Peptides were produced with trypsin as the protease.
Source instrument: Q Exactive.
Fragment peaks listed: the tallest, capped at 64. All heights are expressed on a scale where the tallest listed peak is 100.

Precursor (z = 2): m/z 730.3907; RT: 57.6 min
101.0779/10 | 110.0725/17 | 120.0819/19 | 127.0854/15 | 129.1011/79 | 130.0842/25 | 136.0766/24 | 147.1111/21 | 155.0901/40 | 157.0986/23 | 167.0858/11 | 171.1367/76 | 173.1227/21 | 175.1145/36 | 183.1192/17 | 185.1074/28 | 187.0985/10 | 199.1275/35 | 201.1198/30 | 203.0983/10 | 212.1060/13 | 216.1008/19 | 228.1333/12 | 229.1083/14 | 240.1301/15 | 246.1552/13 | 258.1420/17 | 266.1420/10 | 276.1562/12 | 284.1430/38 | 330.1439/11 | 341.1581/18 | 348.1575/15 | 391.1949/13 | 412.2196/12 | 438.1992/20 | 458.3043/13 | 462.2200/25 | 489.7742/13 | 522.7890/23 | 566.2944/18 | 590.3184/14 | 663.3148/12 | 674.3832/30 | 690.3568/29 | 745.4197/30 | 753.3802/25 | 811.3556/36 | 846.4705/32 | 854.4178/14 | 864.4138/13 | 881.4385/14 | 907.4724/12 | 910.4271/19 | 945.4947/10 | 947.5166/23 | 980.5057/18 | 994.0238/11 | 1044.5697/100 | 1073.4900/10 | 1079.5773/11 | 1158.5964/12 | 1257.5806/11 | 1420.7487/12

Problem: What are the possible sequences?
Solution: LSTNPTTASELVAR
ID confidence: 99%

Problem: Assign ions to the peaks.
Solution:
mz,ion
201.1198,b2+
246.1552,y2+
458.3043,y4+
522.7890,y10++
674.3832,y6+
745.4197,y7+
846.4705,y8+
947.5166,y9+
1044.5697,y10+
1158.5964,y11+